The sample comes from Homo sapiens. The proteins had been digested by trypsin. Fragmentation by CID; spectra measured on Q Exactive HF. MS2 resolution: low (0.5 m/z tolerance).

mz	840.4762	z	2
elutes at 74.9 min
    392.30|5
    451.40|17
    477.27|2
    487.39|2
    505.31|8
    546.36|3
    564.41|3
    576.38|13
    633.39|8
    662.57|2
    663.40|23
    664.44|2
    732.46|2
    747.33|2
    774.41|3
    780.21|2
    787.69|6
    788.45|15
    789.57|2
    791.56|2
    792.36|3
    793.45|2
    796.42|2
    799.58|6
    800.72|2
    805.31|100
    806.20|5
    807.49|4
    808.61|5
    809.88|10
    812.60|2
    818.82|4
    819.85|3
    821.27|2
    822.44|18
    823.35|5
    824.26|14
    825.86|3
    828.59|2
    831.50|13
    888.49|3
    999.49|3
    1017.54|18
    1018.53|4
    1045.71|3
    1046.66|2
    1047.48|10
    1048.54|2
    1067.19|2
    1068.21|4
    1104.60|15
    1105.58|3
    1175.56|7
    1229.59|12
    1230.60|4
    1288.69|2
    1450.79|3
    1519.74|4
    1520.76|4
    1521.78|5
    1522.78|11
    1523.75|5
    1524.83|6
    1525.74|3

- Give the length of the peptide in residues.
  A total of 11 residues.

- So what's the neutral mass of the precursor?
  Result 1678.938 Da; calc: (m/z − 1.00728) × 2.

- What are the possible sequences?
  [+304.2071]-SLAGPGTEPDK[+304.2071] (prob. 0.99)

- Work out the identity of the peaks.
  m/z 392.30: b1
m/z 451.40: y1
m/z 477.27: a2
m/z 487.39: b2-18
m/z 505.31: b2
m/z 576.38: b3
m/z 633.39: b4
m/z 663.40: y3
m/z 664.44: y3+i
m/z 774.41: y4-18
m/z 792.36: y4
m/z 793.45: y4+i
m/z 831.50: prec-18(2+)
m/z 888.49: b7
m/z 999.49: b8-18
m/z 1017.54: b8
m/z 1018.53: b8+i
m/z 1047.48: y7
m/z 1048.54: y7+i
m/z 1104.60: y8
m/z 1105.58: y8+i
m/z 1175.56: y9
m/z 1229.59: b10
m/z 1230.60: b10+i
m/z 1288.69: y10

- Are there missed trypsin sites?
  The peptide contains none.

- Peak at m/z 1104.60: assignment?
  The peak at m/z 1104.60 comes from y8, that is, the last 8 residues (GPGTEPDK), charge 1+.

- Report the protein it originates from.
  Dynamin-binding protein (DNMBP, Q6XZF7), residues 562 to 572.